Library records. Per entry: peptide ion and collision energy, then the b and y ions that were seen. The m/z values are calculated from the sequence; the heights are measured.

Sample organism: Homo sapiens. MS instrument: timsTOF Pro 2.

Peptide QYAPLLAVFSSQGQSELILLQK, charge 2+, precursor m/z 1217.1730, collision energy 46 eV
363.17 49 b3
501.34 96 y4
686.39 53 b6
727.51 100 y6
757.42 62 b7
856.49 84 b8
1071.64 41 y9
1256.72 48 y11

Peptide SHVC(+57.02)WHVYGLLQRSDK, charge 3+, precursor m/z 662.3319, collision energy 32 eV
225.10 56 b2
324.17 56 b3
373.71 71 y6++
404.17 35 b6++
430.25 57 y7++
453.71 79 b7++
535.24 89 b8++
540.30 47 y9++
563.75 67 b9++
589.83 88 y10++
620.29 100 b10++
633.33 60 y5
658.36 38 y11++
670.28 23 b5
676.83 59 b11++
740.86 39 b12++
746.42 61 y6
751.40 58 y12++
807.34 25 b6
818.91 45 b13++
831.41 85 y13++
859.50 51 y7
862.43 79 b14++
880.95 49 y14++
906.40 46 b7
916.52 16 y8
919.94 42 b15++
1079.58 58 y9
1178.65 8 y10
1315.71 14 y11
1352.66 27 b11

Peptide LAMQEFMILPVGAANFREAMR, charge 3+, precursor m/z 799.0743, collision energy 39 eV
316.17 28 b3
444.23 22 b4
533.27 53 y9++
573.27 43 b5
659.84 100 y12++
716.38 17 y13++
720.34 34 b6
772.92 43 y14++
838.44 65 y15++
851.38 38 b7
911.98 46 y16++
945.49 62 b17++
964.46 16 b8
976.50 45 y17++
1040.53 62 y18++
1106.05 45 y19++
1111.05 39 b20++
1141.57 43 y20++
1174.60 26 b10
1221.62 4 y11
1318.67 32 y12
1330.69 19 b12

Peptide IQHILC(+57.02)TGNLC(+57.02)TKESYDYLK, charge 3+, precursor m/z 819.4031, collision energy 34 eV
242.15 97 b2
379.21 75 b3
423.26 37 y3
492.29 55 b4
605.38 82 b5
653.80 47 y10++
765.41 44 b6
846.40 55 y14++
878.43 100 b15++
917.43 52 y7
982.96 76 y16++
1039.50 89 y17++
1045.52 7 y8
1108.03 54 y18++
1146.57 34 y9
1150.60 72 b10
1155.55 89 b19++

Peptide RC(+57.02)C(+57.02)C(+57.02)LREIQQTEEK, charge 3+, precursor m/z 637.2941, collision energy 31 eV
276.16 57 y2
477.17 50 b3
506.25 47 y4
574.76 100 b8++
637.20 62 b4
637.34 85 y10++
638.79 95 b9++
702.82 81 b10++
753.34 6 b11++
817.86 49 b12++
882.38 79 b13++

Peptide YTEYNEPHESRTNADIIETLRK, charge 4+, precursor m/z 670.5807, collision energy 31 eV
265.12 48 b2
394.16 26 b3
416.30 66 y3
517.35 43 y4
646.39 100 y5
671.27 87 b5
759.47 32 y6
800.31 34 b6
823.45 71 y14++
872.56 37 y7
904.38 51 b15++
940.50 65 y16++
960.92 73 b16++
1005.02 43 y17++
1062.05 61 y18++
1132.51 55 b19++

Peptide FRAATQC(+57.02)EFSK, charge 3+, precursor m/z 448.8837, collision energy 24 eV
304.18 49 b2
335.65 78 y5++
381.21 68 y3
446.25 15 b4
510.26 45 y4
521.24 40 y9++
547.30 28 b5
670.29 100 y5
675.36 33 b6
798.35 35 y6
835.39 24 b7
970.43 16 y8

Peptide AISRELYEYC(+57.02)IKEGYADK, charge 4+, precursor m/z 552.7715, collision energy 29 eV
333.18 40 y3
428.26 42 b4
542.26 58 y9++
553.26 28 y5
557.30 51 b5
670.39 45 b6
682.30 27 y6
688.31 45 y11++
769.85 52 y12++
810.40 36 y7
833.45 17 b7
923.48 100 y8
962.49 28 b8
1083.51 15 y9
1246.58 26 y10

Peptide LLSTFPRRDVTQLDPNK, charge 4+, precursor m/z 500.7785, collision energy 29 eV
227.18 3 b2
261.16 26 y2
358.21 100 y3
408.22 35 y7++
457.75 23 y8++
473.24 13 y4
586.32 32 y5
593.31 29 y10++
707.89 32 b12++
714.38 31 y6
793.43 38 y13++
815.43 24 y7
821.95 59 b14++
914.49 25 y8

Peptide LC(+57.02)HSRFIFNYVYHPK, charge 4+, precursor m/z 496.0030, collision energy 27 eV
531.27 23 b8++
544.29 46 y4
588.29 100 b9++
643.36 57 y5
654.31 59 b5
801.38 47 b6
806.42 40 y6
914.47 34 b7
920.46 43 y7
1067.53 70 y8
1175.58 39 b9

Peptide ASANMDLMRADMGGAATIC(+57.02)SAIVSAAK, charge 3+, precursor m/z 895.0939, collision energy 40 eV
376.22 27 y4
510.28 55 y10++
560.81 69 y11++
588.76 41 b11++
659.41 58 y7
746.44 47 y8
746.82 49 b15++
782.34 57 b16++
832.86 81 b17++
906.47 100 y9
990.45 46 b9
1019.56 62 y10
1105.00 65 b22++
1105.04 78 y22++
1120.60 16 y11
1176.51 25 b11
1191.64 31 y12
1376.72 18 y15
1492.63 28 b15